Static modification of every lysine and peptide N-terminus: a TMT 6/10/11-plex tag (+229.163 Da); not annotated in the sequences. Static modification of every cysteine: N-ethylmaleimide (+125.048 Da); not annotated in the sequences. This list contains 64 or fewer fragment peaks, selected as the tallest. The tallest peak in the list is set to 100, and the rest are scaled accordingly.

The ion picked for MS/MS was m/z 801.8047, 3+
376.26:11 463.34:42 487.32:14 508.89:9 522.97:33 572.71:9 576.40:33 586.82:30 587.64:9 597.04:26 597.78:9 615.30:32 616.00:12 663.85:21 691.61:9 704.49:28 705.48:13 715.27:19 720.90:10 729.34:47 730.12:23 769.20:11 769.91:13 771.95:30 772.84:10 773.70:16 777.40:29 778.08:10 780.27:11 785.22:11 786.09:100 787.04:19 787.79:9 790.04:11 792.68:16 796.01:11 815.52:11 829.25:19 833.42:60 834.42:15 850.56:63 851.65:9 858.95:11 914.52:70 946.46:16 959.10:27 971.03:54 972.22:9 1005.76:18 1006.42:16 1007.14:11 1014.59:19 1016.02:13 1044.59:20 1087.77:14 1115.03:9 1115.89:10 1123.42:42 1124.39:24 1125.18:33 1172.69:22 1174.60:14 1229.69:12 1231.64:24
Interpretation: SKQLEQGPMIEQLSK
ID confidence: firm
Also possible: none in contention
PTMs: only the fixed ones | Theoretical neutral mass: 2402.3812 Da | Precursor error: +4.6 ppm | Explained intensity: 56% | Bond coverage: 10 of 14 | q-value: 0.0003 | Source protein: Large ribosomal subunit protein mL42 (Mrpl42, Q9CPV3) | Location: 100-114 | Precursor neutral mass: 2402.392 Da
Peak assignments: y1 = 376.26, y2 = 463.34, b5^2+ = 522.97, y3 = 576.40, b6^2+ = 586.82, b7^2+ = 615.30, b8^2+ = 663.85, y4 = 704.49, y4 iso1 = 705.48, b9^2+ = 729.34, b10^2+ = 786.09, precursor-18^3+ = 796.01, y5 = 833.42, y5 iso1 = 834.42, b11^2+ = 850.56, b12^2+ = 914.52, y6 = 946.46, b13^2+ = 971.03, b14^2+ = 1014.59, b5 = 1044.59, b6 = 1172.69, y8 = 1174.60, b7 = 1229.69, y9 = 1231.64

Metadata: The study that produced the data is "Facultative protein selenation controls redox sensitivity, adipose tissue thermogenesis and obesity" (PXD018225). This one is from Mus musculus. The digestion used trypsin. How were the spectra acquired? On LTQ Orbitrap Velos, using CID. Fragments were measured at unit resolution, so match them within 0.5 m/z.